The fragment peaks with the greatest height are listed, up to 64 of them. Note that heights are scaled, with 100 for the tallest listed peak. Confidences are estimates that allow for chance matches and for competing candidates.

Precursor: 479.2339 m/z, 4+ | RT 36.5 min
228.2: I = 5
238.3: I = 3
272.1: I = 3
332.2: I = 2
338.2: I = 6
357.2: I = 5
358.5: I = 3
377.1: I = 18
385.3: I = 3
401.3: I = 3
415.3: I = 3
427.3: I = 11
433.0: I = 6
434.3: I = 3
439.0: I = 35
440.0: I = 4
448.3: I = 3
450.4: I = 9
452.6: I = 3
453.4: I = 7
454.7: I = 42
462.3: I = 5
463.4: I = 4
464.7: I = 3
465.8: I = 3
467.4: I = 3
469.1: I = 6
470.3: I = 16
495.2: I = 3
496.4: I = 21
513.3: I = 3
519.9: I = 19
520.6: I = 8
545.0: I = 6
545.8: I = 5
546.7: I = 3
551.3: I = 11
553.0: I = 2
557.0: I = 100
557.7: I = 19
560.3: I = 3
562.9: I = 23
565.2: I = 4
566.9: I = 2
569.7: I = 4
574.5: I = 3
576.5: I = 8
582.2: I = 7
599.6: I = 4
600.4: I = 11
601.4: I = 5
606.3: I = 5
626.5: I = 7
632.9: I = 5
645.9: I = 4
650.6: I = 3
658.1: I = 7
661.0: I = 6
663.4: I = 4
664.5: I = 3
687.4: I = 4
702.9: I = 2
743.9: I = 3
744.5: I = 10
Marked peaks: b2+ at 228.2; y2+ at 338.2; y10+++ at 377.1; y12+++ at 439.0; y9++ or y14+++ at 496.4; y4+ at 576.5; b6+ at 600.4; b6+ M+1 at 601.4; y5+ at 663.4
Possible identities:
1. VKEAGDGEHGASLSTHYR - 0.99
PTMs: none
Calculated monoisotopic mass: 1912.9028 Da
Matched intensity: 21%
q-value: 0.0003
Neutral mass: 1912.906 Da

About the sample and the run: This sample is of Canis lupus familiaris origin. Recorded for this sample: strain: MDCK; material: extracellular vesicles from conditioned medium; medium: MEM with 5% exosome-depleted FBS; extract: ultracentrifugation pellet, tryptic digest. Protease used: trypsin. Spectra were acquired on LTQ Orbitrap Elite. Fragments were measured at unit resolution, so match them within 0.5 m/z.